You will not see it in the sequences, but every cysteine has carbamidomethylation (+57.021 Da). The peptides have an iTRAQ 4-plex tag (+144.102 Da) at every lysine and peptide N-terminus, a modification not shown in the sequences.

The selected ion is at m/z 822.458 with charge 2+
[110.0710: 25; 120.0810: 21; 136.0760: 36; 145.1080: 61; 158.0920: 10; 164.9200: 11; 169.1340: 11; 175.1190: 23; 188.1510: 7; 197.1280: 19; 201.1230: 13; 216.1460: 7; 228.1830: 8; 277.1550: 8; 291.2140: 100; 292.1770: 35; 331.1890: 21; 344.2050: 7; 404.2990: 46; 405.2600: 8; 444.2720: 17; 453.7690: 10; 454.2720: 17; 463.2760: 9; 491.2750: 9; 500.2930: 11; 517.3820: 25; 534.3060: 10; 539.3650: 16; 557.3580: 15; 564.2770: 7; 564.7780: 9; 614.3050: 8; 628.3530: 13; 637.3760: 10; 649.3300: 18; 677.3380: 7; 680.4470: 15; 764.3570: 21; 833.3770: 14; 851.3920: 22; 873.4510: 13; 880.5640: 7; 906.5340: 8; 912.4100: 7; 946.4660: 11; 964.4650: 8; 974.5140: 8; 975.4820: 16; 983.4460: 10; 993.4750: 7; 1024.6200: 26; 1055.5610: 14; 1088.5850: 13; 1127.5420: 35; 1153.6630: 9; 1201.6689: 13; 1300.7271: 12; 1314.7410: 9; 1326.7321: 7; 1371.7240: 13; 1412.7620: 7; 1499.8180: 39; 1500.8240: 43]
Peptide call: FLEDDSLYLLK
Estimated confidence: 99%
Modifications: only the fixed ones
Monoisotopic mass: 1642.9062 Da
Explained intensity: 45%
Organism: Mus musculus
Precursor neutral mass: 1642.901 Da
Residues whose order the peaks leave open: none
Annotation: 120.08 immonium F; 136.08 immonium Y; 145.11 intact tag; 291.21 y1; 292.18 b1; 404.30 y2; 405.26 b2; 517.38 y3; 534.31 b3; 649.33 b4; 680.45 y4; 764.36 b5; 833.38 b6-18; 851.39 b6; 880.56 y6; 946.47 b7-18; 964.47 b7; 1127.54 b8

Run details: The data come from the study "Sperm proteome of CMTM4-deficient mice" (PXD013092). organism=Mus musculus. Conditions of this sample: material: sperm; itraq mix: Cmtm4 knockout and wild type. Protease for the digest: trypsin. Instrument | Q Exactive.